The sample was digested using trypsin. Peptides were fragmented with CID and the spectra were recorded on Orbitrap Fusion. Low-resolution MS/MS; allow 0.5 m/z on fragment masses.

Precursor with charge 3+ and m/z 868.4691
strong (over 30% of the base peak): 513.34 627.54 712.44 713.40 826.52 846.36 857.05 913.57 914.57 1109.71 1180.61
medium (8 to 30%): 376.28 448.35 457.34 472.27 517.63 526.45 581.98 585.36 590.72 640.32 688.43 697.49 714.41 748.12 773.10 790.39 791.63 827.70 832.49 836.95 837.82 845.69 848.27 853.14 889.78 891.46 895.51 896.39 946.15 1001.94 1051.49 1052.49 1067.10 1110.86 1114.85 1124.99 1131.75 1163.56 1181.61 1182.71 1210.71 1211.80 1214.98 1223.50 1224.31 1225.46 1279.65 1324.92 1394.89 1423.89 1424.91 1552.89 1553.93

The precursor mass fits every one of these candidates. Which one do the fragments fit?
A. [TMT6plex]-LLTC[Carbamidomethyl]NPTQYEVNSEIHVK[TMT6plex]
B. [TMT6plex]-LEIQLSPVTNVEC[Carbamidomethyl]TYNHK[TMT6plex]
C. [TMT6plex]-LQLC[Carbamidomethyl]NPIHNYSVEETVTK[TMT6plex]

(B)
b and y ions with a match: 2 for A, 27 for B and 4 for C.

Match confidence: near certain
Ions assigned: 376.28 = y1; 513.34 = y2; 627.54 = y3; 790.39 = y4; 891.46 = y5; 1051.49 = y6; 1180.61 = y7; 1279.65 = y8; 640.32 = y8++; 697.49 = y9++; 748.12 = y10++; 846.36 = y12++; 889.78 = y13++; 946.15 = y14++; 472.27 = b2; 585.36 = b3; 826.52 = b5; 913.57 = b6; 1109.71 = b8; 1210.71 = b9; 1423.89 = b11; 712.44 = b11++; 1552.89 = b12; 857.05 = b13++; 1114.85 = b17++; 1163.56 = y7-NH3; 688.43 = y9-H2O++; 836.95 = y12-H2O++; 895.51 = b6-H2O; 827.70 = b5 M+1; 896.39 = b6-H2O M+1; 914.57 = b6 M+1; 1052.49 = y6 M+1; 1110.86 = b8 M+1; 1181.61 = y7 M+1; 1424.91 = b11 M+1; 1553.93 = b12 M+1